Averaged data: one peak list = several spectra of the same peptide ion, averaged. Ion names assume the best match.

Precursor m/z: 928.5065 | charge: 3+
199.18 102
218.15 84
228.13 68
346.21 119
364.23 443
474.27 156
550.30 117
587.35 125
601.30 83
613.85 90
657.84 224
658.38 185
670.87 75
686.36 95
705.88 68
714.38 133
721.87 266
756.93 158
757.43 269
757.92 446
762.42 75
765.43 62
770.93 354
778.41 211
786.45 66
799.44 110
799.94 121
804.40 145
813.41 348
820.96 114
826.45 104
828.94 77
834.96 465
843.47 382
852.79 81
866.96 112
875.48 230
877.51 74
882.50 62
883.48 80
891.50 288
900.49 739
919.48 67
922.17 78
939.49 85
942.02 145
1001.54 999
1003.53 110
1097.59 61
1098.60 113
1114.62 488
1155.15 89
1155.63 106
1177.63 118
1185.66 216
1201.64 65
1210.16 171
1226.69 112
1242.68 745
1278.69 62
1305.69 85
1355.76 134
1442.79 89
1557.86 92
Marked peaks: y2 at 218.15; y3 at 346.21; y4 at 474.27; y5 at 587.35; y6 at 658.38; y7 at 786.45; y8 at 843.47; y9 at 900.49; y10 at 1001.54; y11 at 1114.62; y12 at 1185.66; y13 at 1242.68; y14 at 1355.76; y15 at 1442.79; b3 at 364.23; b5 at 550.30; b7 at 765.43; b11 at 1226.69; b11 2+ at 613.85; b15 2+ at 799.94; b23 2+ at 1155.63; y8-NH3 at 826.45; y9-NH3 at 883.48; y11-NH3 at 1097.59; y24-H2O 2+ at 1201.64; b13-H2O 2+ at 705.88; b14-H2O 2+ at 762.42; a2 at 199.18
Peptide candidates:
  LLHGESKKGYIN[+0.9840]SLGALTGGQALQQAK	99%
PTMs: deamidation on N12 | Chemical formula: C122H203N35O39 | Monoisotopic mass: 2782.4977 Da | Explained intensity: 52% | Bond coverage: 18 of 26

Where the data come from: The sample material stems from Escherichia coli. Frag. method: HCD.